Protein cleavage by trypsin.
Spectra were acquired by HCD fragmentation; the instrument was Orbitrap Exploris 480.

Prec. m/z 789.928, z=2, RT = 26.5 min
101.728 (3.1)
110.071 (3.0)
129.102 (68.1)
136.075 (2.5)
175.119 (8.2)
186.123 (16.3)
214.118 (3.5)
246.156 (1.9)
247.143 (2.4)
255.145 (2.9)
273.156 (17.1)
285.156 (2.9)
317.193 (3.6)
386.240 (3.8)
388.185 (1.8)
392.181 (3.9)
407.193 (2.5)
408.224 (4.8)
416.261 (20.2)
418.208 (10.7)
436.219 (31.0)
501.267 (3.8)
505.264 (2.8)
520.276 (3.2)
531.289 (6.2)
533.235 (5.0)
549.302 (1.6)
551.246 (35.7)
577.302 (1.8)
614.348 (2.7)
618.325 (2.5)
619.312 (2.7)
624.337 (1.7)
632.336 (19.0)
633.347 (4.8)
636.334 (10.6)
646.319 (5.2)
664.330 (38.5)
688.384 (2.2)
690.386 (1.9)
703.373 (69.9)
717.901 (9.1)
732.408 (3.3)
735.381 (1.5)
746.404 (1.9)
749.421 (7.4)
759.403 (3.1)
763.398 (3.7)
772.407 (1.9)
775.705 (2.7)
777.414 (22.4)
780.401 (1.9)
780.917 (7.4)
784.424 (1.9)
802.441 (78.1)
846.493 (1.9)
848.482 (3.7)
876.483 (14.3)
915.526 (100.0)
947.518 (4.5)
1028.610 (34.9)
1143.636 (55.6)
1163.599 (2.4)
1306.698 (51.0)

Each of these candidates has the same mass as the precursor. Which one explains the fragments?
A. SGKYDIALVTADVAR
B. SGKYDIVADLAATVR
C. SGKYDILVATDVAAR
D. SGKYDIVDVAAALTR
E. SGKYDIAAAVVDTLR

C fits best. Per candidate, the matched b and y ions number 16 for A, 12 for B, 22 for C, 12 for D and 13 for E.

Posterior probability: 99%
Peak assignments: 175.119 is y1, 246.156 is y2, 317.193 is y3, 416.261 is y4, 531.289 is y5, 632.336 is y6, 703.373 is y7, 802.441 is y8, 915.526 is y9, 1028.610 is y10, 1143.636 is y11, 1306.698 is y12, 717.901 is y13(2+), 746.404 is y14(2+), 273.156 is b3, 436.219 is b4, 551.246 is b5, 664.330 is b6, 777.414 is b7, 876.483 is b8, 947.518 is b9, 1163.599 is b11, 784.424 is y8-H2O, 255.145 is b3-H2O, 418.208 is b4-H2O, 533.235 is b5-H2O, 646.319 is b6-H2O, 759.403 is b7-H2O, 408.224 is a4, 636.334 is a6, 749.421 is a7, 848.482 is a8, 780.917 is p-H2O(2+), 186.123 is internal GK, 392.181 is internal YDI, 407.193 is internal KYD, 505.264 is internal YDIL, 520.276 is internal KYDI, 136.075 is Y immonium